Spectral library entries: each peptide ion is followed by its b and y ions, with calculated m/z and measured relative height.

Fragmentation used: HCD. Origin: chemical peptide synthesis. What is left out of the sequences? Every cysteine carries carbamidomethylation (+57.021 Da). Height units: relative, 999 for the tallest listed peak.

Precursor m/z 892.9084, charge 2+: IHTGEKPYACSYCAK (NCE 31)
147.113=70 [y1]
218.150=120 [y2]
251.150=969 [b2]
352.198=290 [b3]
378.181=240 [y3]
409.219=30 [b4]
538.262=250 [b5]
541.244=90 [y4]
622.790=40 [b11(2+)]
624.281=50 [y10(2+)]
628.276=110 [y5]
666.357=220 [b6]
704.322=50 [b12(2+)]
717.313=20 [y12(2+)]
767.837=430 [y13(2+)]
784.337=60 [b13(2+)]
788.307=130 [y6]
819.856=80 [b14(2+)]
836.366=470 [y14(2+)]
859.344=120 [y7]
926.473=40 [b8]
997.510=40 [b9]
1022.407=70 [y8]
1119.460=999 [y9]
1157.541=70 [b10]
1244.573=40 [b11]
1247.555=200 [y10]
1376.597=60 [y11]
1407.636=70 [b12]
1433.619=290 [y12]
1534.667=490 [y13]
1567.667=30 [b13]
1638.704=30 [b14]

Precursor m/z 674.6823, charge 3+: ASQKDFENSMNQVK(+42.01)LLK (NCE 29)
147.113=350 [y1]
159.076=100 [b2]
260.197=230 [y2]
287.135=40 [b3]
373.281=220 [y3]
385.760=10 [y6(2+)]
403.688=20 [b7(2+)]
415.230=30 [b4]
442.782=50 [y7(2+)]
460.709=100 [b8(2+)]
504.225=220 [b9(2+)]
508.302=20 [y8(2+)]
530.257=90 [b5]
543.386=460 [y4]
626.767=50 [b11(2+)]
642.455=400 [y5]
677.325=110 [b6]
690.796=60 [b12(2+)]
770.513=290 [y6]
806.368=220 [b7]
884.556=999 [y7]
920.411=110 [b8]
1007.443=220 [b9]
1015.597=160 [y8]
1102.629=70 [y9]
1138.483=50 [b10]
1216.672=30 [y10]

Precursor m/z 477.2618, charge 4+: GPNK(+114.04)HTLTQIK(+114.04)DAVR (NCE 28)
155.081=30 [b2]
175.119=110 [y1]
269.124=10 [b3]
274.187=80 [y2]
324.664=50 [b5(2+)]
345.224=230 [y3]
351.698=100 [y5(2+)]
375.188=30 [b6(2+)]
408.240=70 [y6(2+)]
420.242=50 [y10(3+)]
431.730=40 [b7(2+)]
460.251=999 [y4]
482.254=70 [b8(2+)]
482.932=60 [b11(3+)]
511.262=40 [b4]
521.274=20 [b12(3+)]
522.793=70 [y8(2+)]
546.283=390 [b9(2+)]
546.641=30 [y12(3+)]
579.336=100 [y9(2+)]
584.655=40 [y13(3+)]
602.825=340 [b10(2+)]
617.006=40 [y14(3+)]
648.321=40 [b5]
702.389=260 [y5]
815.473=60 [y6]
862.453=30 [b7]
963.501=30 [b8]
1044.580=20 [y8]
1091.559=30 [b9]

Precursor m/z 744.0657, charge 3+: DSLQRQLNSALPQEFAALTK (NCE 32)
147.113=50 [y1]
203.066=40 [b2]
248.160=70 [y2]
361.245=60 [y3]
421.230=30 [b7(2+)]
432.282=80 [y4]
454.248=10 [y8(2+)]
478.251=60 [b8(2+)]
502.774=789 [y9(2+)]
521.767=170 [b9(2+)]
557.286=60 [b10(2+)]
559.316=50 [y10(2+)]
600.310=40 [b5]
613.828=10 [b11(2+)]
650.387=130 [y6]
728.369=100 [b6]
779.430=220 [y7]
841.453=110 [b7]
907.488=110 [y8]
955.496=60 [b8]
958.023=10 [y17(2+)]
1004.541=999 [y9]
1042.528=30 [b9]
1113.565=420 [b10]
1117.625=70 [y10]
1226.649=370 [b11]

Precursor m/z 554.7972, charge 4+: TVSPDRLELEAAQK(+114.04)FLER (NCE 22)
175.119=10 [y1]
201.123=150 [b2]
288.155=20 [b3]
564.314=30 [y4]
643.678=110 [y15(3+)]
672.688=999 [y16(3+)]
705.711=20 [y17(3+)]
806.452=20 [y5]

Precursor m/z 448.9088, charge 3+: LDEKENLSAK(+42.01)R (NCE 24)
175.119=30 [y1]
208.634=20 [y3(2+)]
229.118=120 [b2]
252.150=70 [y4(2+)]
308.692=20 [y5(2+)]
345.224=70 [y2]
358.161=10 [b3]
365.174=20 [b6(2+)]
416.262=280 [y3]
421.716=30 [b7(2+)]
465.232=20 [b8(2+)]
486.256=20 [b4]
494.283=120 [y8(2+)]
503.294=629 [y4]
558.804=380 [y9(2+)]
615.298=20 [b5]
616.318=999 [y10(2+)]
729.341=200 [b6]
730.421=40 [y6]
842.425=50 [b7]
859.463=90 [y7]

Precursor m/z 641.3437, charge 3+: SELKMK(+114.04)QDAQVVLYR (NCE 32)
175.119=460 [y1]
217.082=769 [b2]
330.166=100 [b3]
338.182=250 [y2]
451.266=430 [y3]
537.766=70 [b8(2+)]
550.335=999 [y4]
589.301=150 [b5]
637.314=80 [b10(2+)]
649.403=989 [y5]
777.462=669 [y6]
796.932=250 [y12(2+)]
831.439=170 [b6]
848.499=330 [y7]
853.475=380 [y13(2+)]
959.498=90 [b7]
963.526=350 [y8]
1074.525=80 [b8]
1091.584=180 [y9]